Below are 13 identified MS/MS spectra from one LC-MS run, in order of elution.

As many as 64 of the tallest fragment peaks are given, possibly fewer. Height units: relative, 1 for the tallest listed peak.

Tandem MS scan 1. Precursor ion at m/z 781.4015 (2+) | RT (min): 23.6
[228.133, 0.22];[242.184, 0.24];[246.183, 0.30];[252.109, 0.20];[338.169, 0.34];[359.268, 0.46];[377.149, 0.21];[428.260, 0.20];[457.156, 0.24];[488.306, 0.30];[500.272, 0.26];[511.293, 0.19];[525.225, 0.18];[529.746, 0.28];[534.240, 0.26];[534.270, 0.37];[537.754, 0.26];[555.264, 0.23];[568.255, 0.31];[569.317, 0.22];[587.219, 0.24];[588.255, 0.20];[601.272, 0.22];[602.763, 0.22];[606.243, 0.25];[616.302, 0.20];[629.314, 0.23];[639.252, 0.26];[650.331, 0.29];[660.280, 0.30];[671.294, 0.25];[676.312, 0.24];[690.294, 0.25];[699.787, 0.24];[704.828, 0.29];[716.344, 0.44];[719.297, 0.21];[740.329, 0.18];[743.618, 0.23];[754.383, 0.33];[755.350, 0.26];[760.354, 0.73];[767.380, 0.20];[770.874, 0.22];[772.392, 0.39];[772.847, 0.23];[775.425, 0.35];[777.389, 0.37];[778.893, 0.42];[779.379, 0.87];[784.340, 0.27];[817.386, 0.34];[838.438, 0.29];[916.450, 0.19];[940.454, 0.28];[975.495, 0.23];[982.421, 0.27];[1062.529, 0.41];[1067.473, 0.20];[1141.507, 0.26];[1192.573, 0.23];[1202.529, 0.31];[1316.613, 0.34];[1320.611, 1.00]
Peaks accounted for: y2 +VK at 246.18 | y3 +I at 359.27 | y4 +E at 488.31 | y8 at 975.50 | y9 +S at 1062.53 | y11 +EE at 1320.61 | b2 +KL at 242.18 | b4 +EE at 500.27 | b6 +SE at 716.34 | b7 +T at 817.39 | b9++ +QE at 537.75 | b11 +EI at 1316.61 | parent-H2O++ at 772.39
Ranked matches: {"KLEESETQEEIVK": "high, 99%"}
Calculated monoisotopic mass: 1560.7883 Da; Order not fixed by the main ion series: K1-L2, Q8-E9, V12-K13

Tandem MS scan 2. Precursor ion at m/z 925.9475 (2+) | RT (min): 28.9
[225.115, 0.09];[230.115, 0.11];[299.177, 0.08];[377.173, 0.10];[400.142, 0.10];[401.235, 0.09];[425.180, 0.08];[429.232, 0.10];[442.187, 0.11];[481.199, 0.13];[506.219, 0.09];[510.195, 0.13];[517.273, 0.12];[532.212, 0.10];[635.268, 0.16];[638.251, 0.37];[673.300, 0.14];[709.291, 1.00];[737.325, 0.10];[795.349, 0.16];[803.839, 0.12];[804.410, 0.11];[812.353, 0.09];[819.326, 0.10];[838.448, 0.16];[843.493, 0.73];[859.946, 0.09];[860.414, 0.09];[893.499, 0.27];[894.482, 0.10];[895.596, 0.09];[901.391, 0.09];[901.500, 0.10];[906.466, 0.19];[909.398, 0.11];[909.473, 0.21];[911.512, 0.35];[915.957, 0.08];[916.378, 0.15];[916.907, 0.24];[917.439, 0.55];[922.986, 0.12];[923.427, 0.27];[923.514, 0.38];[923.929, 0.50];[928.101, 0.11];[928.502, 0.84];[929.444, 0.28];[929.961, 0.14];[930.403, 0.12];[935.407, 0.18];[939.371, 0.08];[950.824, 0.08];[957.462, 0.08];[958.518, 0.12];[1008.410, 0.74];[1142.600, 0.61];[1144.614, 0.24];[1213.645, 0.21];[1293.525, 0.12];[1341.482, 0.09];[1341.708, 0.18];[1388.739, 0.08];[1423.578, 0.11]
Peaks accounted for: y8 at 843.49 | y9 +D at 958.52 | y11 +PS at 1142.60 | y12 +A at 1213.65 | y13 +Q at 1341.71 | y15++ +EH at 804.41 | b4 at 510.20 | b5 +Q at 638.25 | b6 +A at 709.29 | b9 +PSD at 1008.41 | b12 +PST at 1293.53 | parent-NH3++ at 917.44
Ranked matches: {"DQEHQAPSDPSTGQILK": "fairly high, 90%"}
Calculated monoisotopic mass: 1849.8806 Da; Order not fixed by the main ion series: D1-Q2, E3-H4, P7-S8, P10-T12, G13-K17

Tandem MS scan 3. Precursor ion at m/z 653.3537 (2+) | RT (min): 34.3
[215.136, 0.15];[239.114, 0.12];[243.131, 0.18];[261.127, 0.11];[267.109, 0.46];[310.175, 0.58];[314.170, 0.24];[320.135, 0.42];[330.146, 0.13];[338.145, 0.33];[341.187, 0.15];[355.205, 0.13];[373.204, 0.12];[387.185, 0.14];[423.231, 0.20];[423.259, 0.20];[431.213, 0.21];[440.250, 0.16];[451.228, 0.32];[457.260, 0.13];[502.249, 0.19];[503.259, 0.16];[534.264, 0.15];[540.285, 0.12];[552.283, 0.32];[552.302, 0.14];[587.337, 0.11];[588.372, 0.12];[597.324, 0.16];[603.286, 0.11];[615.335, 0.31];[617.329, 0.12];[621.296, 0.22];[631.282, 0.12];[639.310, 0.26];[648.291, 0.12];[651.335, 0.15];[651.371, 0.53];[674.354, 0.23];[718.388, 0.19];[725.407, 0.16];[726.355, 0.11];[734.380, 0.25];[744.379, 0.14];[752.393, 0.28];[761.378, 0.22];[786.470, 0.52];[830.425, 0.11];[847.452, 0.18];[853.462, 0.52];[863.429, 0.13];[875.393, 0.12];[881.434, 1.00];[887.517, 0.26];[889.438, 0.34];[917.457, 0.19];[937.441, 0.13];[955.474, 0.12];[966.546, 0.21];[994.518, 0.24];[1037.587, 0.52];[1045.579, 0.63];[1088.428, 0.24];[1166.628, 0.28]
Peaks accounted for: y5 at 588.37 | y7 +PT at 786.47 | y8 +T at 887.52 | y10 +SA at 1045.58 | b2 +LM[Oxidation] at 261.13 | b3-H2O at 330.15
Ranked matches: {"LM[Oxidation]SATPTLQLSK": "fairly high, 90%"}
Calculated monoisotopic mass: 1304.7010 Da; Order not fixed by the main ion series: L1-M2, S3-A4, P6-T7, L8-K12
Apparently also in the isolation window: HEAITSLEIYK, 2+, precursor 652.35. Ions: b2 at 267.11 | y2 at 310.18 | b3 at 338.15 | y3 at 423.26 | b4 at 451.23 | y4 at 552.30 | b6 at 639.31 | b7 at 752.39 | y7 at 853.46 | b8 at 881.43 | y8 at 966.55 | b9 at 994.52 | y9 at 1037.59 | y10 at 1166.63

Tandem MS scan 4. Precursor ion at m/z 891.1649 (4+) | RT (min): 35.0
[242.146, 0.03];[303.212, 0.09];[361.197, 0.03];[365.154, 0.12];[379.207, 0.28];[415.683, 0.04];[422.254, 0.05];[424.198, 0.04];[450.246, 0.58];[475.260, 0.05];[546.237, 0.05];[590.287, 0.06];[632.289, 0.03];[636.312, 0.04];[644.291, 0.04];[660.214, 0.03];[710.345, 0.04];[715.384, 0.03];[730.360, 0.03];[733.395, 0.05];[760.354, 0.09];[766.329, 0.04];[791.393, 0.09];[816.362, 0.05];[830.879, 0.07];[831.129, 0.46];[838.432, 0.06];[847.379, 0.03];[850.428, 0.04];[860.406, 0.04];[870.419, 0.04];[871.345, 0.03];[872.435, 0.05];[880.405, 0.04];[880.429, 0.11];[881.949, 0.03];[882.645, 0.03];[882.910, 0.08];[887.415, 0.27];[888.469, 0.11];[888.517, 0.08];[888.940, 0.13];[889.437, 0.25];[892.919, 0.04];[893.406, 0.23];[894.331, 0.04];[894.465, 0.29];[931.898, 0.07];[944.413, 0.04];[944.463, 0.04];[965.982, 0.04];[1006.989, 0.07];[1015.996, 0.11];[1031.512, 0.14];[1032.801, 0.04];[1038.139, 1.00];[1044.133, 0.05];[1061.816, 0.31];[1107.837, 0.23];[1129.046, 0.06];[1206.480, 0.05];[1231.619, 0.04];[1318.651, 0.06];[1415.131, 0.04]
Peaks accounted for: y2 +KR at 303.21 | y4 +GD at 475.26 | y5 +D at 590.29 | y7 +QE at 847.38 | y7++ at 424.20 | y9++ +ED at 546.24 | y10 +D at 1206.48 | y13++ +PEV at 766.33 | y16++ +TET at 931.90 | y24++ at 1415.13 | y27+++ +PSV at 1038.14 | y28+++ +A at 1061.82 | y29++++ +H at 830.88 | b2 +LQ at 242.15 | b3 +H at 379.21 | b4 +A at 450.25 | b7 +PSV at 733.40 | b15++ at 850.43 | b18++ +TET at 1016.00 | b20++ +PE at 1129.05 | y7-NH3++ at 415.68 | y8-H2O at 944.41 | b3-H2O at 361.20 | b7-H2O at 715.38 | b18-H2O++ at 1006.99
Ranked matches: {"LQHAPSVPFQERPPDTETPEVDEDQEDGDKR": "fairly high, 90%"}
Calculated monoisotopic mass: 3560.6292 Da; Order not fixed by the main ion series: L1-Q2, P5-V7, P8-D15, T16-T18, P19-E20, E23-D24, Q25-E26, G28-D29, K30-R31

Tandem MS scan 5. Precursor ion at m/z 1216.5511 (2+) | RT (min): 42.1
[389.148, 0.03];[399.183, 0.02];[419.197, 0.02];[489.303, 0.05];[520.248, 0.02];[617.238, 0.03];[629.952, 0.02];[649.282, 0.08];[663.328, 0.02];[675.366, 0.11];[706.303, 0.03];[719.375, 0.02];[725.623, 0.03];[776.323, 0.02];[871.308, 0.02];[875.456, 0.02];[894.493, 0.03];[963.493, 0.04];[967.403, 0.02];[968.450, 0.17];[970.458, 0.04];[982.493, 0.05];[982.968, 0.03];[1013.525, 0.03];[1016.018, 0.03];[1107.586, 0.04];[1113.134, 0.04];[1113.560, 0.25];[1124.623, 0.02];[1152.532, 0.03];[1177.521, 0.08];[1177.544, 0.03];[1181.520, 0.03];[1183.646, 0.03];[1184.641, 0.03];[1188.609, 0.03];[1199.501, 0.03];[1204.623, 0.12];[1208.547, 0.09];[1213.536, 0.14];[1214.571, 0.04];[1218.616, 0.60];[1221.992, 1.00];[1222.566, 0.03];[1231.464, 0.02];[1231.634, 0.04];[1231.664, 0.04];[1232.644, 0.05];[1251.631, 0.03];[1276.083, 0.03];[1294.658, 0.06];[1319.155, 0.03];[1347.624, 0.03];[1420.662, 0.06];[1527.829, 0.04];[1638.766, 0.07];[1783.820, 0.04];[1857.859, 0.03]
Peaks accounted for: y4 at 489.30 | y6 +GE at 675.37 | y13 at 1294.66 | y18 at 1783.82 | b5 at 649.28 | b6 +G at 706.30 | b3-H2O at 389.15
Ranked matches: {"EYNLEGSDTESTGSSSIGEQITK": "fairly high, 90%"}
Calculated monoisotopic mass: 2431.0874 Da; Order not fixed by the main ion series: E1-E5, S7-E10, S11-I17, G18-E19, Q20-K23

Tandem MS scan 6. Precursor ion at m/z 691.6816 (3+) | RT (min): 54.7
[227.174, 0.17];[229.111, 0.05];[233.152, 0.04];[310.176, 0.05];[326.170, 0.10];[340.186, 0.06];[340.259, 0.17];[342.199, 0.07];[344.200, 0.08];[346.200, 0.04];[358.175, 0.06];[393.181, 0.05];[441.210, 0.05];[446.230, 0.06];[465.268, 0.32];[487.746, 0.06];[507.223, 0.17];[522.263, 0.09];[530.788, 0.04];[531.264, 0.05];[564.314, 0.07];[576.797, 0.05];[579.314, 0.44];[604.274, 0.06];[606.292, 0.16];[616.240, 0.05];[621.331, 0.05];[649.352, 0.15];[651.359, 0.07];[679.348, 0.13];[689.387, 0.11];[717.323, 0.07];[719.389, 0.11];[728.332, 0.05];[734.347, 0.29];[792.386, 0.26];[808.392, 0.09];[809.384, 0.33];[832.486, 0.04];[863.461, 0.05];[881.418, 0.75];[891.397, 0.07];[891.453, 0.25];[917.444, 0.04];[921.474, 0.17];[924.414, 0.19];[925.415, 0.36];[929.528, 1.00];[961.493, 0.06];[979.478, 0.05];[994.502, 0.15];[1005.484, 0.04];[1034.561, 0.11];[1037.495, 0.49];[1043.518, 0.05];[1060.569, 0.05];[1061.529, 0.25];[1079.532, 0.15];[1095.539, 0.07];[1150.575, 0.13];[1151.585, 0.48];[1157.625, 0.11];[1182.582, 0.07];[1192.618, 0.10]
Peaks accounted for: y3 +DMK at 393.18 | y4 +N at 507.22 | y5 +V at 606.29 | y6 +Q at 734.35 | y7 +F at 881.42 | y7++ at 441.21 | y8 +I at 994.50 | y9 +T at 1095.54 | y10 +S at 1182.58 | b8 at 792.39 | b9 +V at 891.45 | b9++ at 446.23 | b11 +ST at 1079.53 | b12 +I at 1192.62 | y6-NH3 at 717.32 | b3-NH3 at 340.19 | b11-H2O at 1061.53 | b11-H2O++ at 531.26 | a9 at 863.46
Ranked matches: {"KLDFSSGGVSTIFQVNDMK": "high, 99%"}
Calculated monoisotopic mass: 2072.0248 Da; Order not fixed by the main ion series: K1-G8, D17-K19

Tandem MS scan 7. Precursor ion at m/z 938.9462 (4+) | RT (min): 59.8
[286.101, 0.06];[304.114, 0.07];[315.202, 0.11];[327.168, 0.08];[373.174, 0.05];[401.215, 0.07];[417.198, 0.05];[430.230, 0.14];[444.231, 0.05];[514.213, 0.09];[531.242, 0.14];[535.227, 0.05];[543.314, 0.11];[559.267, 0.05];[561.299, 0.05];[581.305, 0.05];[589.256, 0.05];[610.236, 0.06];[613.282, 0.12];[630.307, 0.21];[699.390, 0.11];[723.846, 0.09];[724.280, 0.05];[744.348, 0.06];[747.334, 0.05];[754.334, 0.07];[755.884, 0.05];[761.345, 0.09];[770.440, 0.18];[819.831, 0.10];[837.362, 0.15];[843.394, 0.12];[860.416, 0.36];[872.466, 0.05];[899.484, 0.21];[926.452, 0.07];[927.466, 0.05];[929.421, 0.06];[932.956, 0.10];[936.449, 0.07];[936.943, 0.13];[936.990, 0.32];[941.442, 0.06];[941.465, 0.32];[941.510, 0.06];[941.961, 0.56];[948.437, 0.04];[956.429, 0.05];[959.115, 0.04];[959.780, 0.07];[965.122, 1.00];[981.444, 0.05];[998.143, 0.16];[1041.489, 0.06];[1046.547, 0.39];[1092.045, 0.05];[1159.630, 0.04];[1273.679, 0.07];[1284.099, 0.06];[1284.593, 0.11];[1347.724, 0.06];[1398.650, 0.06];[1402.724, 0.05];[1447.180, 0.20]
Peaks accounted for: y18++ at 1092.05 | y22++ at 1284.10 | y26++ at 1447.18 | y26+++ at 965.12 | y27+++ +V at 998.14 | b3 +SSE at 304.11 | b4 +I at 417.20 | b5 +N at 531.24 | b6 +V at 630.31 | b7 +M at 761.35 | b8 +V at 860.42 | b14 at 1398.65 | b3-H2O at 286.10 | b5-NH3 at 514.21 | b6-NH3 at 613.28 | b8-NH3 at 843.39 | int(PGAT) at 327.17 | y22++ 13C at 1284.59
Ranked matches: {"SSEINVMVPGATPDGDWVEHALPQQYNHVFTEGK": "fairly high, 90%"}
Calculated monoisotopic mass: 3751.7577 Da; Order not fixed by the main ion series: S1-E3, P9-T12, P13-D14, G15-D16, W17-K34

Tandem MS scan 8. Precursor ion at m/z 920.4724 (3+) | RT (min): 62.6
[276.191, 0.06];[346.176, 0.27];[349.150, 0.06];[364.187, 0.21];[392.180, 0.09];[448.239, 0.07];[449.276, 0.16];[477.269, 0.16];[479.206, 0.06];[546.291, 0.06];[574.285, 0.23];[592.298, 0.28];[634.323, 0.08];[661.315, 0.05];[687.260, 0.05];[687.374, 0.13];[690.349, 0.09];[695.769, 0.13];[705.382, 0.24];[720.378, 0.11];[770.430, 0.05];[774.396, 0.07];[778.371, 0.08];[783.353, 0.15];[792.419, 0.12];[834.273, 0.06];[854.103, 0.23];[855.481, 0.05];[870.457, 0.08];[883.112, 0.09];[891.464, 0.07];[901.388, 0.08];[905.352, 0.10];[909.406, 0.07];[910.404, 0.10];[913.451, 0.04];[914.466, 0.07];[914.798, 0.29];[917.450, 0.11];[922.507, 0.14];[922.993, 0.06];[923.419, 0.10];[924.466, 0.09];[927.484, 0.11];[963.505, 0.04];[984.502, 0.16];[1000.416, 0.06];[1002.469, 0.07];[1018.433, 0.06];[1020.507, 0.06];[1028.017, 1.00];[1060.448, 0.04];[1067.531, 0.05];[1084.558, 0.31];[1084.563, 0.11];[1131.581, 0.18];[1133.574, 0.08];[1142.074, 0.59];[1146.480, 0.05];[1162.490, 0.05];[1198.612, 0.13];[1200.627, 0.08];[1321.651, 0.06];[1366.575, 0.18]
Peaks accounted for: y10 at 1131.58 | y16++ at 870.46 | y17++ +N at 927.48 | y19++ +SN at 1028.02 | y20++ +L at 1084.56 | y21++ +D at 1142.07 | y22++ +L at 1198.61 | b3 +LSY at 364.19 | b4 +L at 477.27 | b5 +D at 592.30 | b6 +L at 705.38 | b7 +S at 792.42 | b9 +NN at 1020.51 | b12 +SLT at 1321.65 | b18++ at 984.50 | b3-H2O at 346.18 | b5-H2O at 574.29 | b6-H2O at 687.37 | b7-H2O at 774.40 | a4 at 449.28 | parent-H2O+++ at 914.47 | parent-NH3+++ at 914.80 | int(YLD) at 392.18
Ranked matches: {"LSYLDLSNNSLTGLHPELGNMTTLR": "fairly high, 90%"}
Calculated monoisotopic mass: 2758.3960 Da; Order not fixed by the main ion series: L1-Y3, S10-T12, G13-H15, P16-L18, G19-R25

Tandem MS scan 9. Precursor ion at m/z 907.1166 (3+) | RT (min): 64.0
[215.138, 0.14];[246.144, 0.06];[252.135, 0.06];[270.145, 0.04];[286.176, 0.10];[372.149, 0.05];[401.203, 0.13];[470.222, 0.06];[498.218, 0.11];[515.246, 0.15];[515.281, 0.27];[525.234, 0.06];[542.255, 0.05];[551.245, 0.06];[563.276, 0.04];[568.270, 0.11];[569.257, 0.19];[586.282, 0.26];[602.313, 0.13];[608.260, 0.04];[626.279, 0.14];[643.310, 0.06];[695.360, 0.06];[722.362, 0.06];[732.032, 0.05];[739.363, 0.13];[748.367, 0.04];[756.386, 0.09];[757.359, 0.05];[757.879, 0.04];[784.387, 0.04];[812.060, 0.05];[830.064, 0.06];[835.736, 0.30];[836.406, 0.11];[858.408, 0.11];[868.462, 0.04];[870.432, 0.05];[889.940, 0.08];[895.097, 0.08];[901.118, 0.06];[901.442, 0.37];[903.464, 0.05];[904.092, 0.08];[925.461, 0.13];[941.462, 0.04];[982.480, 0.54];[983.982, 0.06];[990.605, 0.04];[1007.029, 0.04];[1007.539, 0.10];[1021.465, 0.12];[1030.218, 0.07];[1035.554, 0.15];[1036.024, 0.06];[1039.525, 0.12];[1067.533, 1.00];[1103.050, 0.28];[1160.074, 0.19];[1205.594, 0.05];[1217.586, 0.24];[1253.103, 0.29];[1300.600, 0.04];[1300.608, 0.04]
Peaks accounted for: y6 at 563.28 | y8 +GH at 757.36 | y9 +T at 858.41 | y10 +Y at 1021.47 | y12 +AL at 1205.59 | y14++ +IA at 695.36 | y17++ +M[Oxidation]EI at 889.94 | y18++ +A at 925.46 | y19++ +N at 982.48 | y21++ +GL at 1067.53 | y22++ +A at 1103.05 | y23++ +N at 1160.07 | y24++ +D at 1217.59 | y24+++ at 812.06 | y25++ +A at 1253.10 | y25+++ at 835.74 | b2 +TL at 215.14 | b3 +A at 286.18 | b4 +D at 401.20 | b5 +N at 515.25 | b6 +A at 586.28 | b7 +G at 643.31 | b8 +L at 756.39 | b9 +N at 870.43 | b10 +A at 941.46 | b5-NH3 at 498.22 | b6-H2O at 568.27 | b6-NH3 at 569.26 | b7-NH3 at 626.28 | b8-NH3 at 739.36 | parent-H2O+++ at 901.12 | parent-NH3+++ at 901.44 | int(ADNA) at 372.15
Ranked matches: {"TLADNAGLNAM[Oxidation]EIIAALYTGHGSGNTK": "high, 99%"}
Calculated monoisotopic mass: 2718.3283 Da; Order not fixed by the main ion series: T1-L2, M11-I13, I14-A15, A16-L17, G20-H21, G22-K27

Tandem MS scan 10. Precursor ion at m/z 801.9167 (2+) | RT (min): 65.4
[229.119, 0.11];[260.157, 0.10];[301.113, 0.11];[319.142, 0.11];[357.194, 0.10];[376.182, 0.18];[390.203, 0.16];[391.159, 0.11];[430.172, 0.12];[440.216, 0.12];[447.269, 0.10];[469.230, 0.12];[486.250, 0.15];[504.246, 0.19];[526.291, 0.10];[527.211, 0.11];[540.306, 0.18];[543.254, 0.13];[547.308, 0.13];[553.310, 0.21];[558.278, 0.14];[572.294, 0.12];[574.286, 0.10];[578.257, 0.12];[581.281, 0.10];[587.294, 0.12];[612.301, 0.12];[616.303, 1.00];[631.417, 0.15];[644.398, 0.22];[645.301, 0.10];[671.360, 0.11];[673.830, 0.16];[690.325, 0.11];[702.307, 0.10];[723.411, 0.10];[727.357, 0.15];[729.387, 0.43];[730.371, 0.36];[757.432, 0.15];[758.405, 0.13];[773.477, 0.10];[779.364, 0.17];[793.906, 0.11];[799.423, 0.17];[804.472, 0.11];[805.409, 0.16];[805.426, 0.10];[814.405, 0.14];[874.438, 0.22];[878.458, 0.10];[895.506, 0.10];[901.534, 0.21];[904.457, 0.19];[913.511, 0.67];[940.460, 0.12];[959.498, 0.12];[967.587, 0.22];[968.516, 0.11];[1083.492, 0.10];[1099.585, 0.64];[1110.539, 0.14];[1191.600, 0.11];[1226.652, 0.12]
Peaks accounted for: y3 +TNR at 390.20 | y5 +PE at 616.30 | y6 +L at 729.39 | y8 +LA at 913.51 | y9 +W at 1099.59 | b3 +LFD at 376.18 | b4 +Q at 504.25 | b5 +W at 690.33 | b7 +LA at 874.44 | y8-H2O at 895.51 | int(FDQ) at 391.16 | int(DQW) at 430.17 | int(DQWL) at 543.25
Ranked matches: {"LFDQWLALPETNR": "high, 99%"}
Calculated monoisotopic mass: 1601.8202 Da; Order not fixed by the main ion series: L1-D3, L6-A7, P9-E10, T11-R13

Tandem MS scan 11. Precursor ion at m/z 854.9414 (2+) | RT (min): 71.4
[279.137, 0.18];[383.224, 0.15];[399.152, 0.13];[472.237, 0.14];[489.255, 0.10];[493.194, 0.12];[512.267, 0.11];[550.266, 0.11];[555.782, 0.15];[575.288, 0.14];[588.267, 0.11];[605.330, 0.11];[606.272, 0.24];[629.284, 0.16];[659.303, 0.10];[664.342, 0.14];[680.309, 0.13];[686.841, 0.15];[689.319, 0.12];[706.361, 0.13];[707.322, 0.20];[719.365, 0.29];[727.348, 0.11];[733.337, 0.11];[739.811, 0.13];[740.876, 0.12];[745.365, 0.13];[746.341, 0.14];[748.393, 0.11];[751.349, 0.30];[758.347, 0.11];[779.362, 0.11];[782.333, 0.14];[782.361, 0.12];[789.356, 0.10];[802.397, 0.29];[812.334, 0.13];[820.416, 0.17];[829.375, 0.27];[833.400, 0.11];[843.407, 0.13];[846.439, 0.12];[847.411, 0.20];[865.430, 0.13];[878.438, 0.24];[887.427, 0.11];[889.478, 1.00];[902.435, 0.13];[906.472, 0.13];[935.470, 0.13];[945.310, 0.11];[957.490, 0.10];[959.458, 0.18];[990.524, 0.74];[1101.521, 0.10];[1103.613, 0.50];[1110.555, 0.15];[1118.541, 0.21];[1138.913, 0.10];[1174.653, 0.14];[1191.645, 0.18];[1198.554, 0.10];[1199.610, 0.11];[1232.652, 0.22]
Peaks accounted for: y7 at 889.48 | y8 +T at 990.52 | y9 +L at 1103.61 | y10 +E at 1232.65 | b5 at 606.27 | b6 +L at 719.37 | b7 +T at 820.42 | b5-H2O at 588.27 | b7-H2O at 802.40 | parent-NH3++ at 846.44 | int(TDFE) at 493.19
Ranked matches: {"ITDFELTPELDIFR": "fairly high, 90%"}
Calculated monoisotopic mass: 1707.8720 Da; Order not fixed by the main ion series: I1-F4, P8-R14

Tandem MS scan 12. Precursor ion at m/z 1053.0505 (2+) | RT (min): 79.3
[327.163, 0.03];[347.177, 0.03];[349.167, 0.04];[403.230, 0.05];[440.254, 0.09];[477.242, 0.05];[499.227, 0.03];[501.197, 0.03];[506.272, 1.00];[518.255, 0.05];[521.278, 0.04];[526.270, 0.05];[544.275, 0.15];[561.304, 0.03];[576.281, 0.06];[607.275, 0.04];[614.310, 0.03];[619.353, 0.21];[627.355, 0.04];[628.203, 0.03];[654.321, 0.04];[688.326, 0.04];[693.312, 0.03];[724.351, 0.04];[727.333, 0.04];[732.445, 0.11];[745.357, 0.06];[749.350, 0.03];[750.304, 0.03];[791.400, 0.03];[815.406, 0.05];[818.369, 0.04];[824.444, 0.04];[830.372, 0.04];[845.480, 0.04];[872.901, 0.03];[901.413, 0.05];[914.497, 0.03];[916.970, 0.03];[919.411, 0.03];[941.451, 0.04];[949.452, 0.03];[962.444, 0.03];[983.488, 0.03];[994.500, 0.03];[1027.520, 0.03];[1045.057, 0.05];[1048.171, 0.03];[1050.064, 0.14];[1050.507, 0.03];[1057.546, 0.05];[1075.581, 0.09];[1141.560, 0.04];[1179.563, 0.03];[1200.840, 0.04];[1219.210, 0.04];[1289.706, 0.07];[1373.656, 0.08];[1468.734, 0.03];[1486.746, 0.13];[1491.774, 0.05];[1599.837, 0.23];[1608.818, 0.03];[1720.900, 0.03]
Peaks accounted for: y4 at 506.27 | y5 +I at 619.35 | y6 +L at 732.45 | y9 +DDL at 1075.58 | y11 +TL at 1289.71 | y13 +MA at 1491.77 | b6 at 614.31 | b7 +M at 745.36 | b13 at 1373.66 | b14 +L at 1486.75 | b15 +I at 1599.84 | b7-H2O at 727.33 | b14-H2O at 1468.73
Ranked matches: {"LGSQLDMATLDDLLIPSFR": "fairly high, 90%"}
Calculated monoisotopic mass: 2104.0874 Da; Order not fixed by the main ion series: L1-D6, T9-L10, D11-L13, P16-R19

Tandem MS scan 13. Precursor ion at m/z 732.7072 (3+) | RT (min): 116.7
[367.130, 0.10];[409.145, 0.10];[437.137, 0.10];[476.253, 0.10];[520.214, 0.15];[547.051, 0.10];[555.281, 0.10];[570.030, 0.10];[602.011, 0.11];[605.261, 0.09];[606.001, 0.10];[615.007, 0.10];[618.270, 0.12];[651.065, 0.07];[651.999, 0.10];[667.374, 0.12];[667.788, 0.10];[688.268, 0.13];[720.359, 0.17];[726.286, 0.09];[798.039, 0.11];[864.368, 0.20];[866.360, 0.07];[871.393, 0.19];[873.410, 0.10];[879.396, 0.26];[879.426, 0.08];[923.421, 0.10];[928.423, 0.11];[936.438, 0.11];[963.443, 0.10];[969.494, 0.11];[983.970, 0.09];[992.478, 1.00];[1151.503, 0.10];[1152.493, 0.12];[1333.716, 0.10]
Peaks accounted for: y4 at 605.26 | y6 +MQ at 864.37 | y7 +V at 963.44 | y9 +GM at 1151.50 | y14++ at 879.40 | y16++ +LL at 992.48 | y16-NH3++ at 983.97
Ranked matches: {"VLLLNNQHLGMVMQWEDR": "fairly high, 90%"}
Calculated monoisotopic mass: 2195.0980 Da; Order not fixed by the main ion series: V1-L2, N5-L9, G10-M11, M13-Q14, W15-R18

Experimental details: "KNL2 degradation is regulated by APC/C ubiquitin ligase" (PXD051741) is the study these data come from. Source organism: Arabidopsis thaliana. Proteins were cut into peptides with trypsin. MS/MS acquired on maXis.